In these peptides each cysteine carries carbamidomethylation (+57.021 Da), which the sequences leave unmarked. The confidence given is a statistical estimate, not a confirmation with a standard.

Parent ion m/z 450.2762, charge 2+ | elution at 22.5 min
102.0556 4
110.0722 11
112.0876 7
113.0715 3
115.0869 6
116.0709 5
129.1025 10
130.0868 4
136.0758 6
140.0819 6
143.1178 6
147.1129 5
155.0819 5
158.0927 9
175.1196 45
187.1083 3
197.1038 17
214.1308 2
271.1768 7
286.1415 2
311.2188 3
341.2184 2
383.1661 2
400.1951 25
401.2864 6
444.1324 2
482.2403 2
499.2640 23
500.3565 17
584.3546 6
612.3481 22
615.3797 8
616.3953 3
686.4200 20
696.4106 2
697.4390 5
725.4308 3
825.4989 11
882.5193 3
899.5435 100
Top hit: GRADVIIR
P(correct): 99%
Mods: none | Molecular formula: C38H70N14O11 | Mass error: +3.3 ppm | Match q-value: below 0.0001 | Protein: Flagellar assembly protein FliH (HMPREF9195_02250, A0AA87TE16) | Position in protein: 222-229 | Observed mass: 898.538 Da | Order not shown by the fragments: G1-R2
Annotated peaks: R-NH3 immonium (112.0876); y1-NH3 (158.0927); y1 (175.1196); b2-NH3 (197.1038); b2 (214.1308); y2-NH3 (271.1768); int ADV (286.1415); b4-NH3 (383.1661); b4 (400.1951); y3 (401.2864); b5-NH3 (482.2403); b5 (499.2640); y4 (500.3565); a6 (584.3546); b6 (612.3481); y5 (615.3797); y6 (686.4200); a7 (697.4390); b7 (725.4308); y7-NH3 (825.4989); precursor (899.5435)

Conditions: Enzyme: trypsin. Measurements were performed with Q Exactive as the instrument.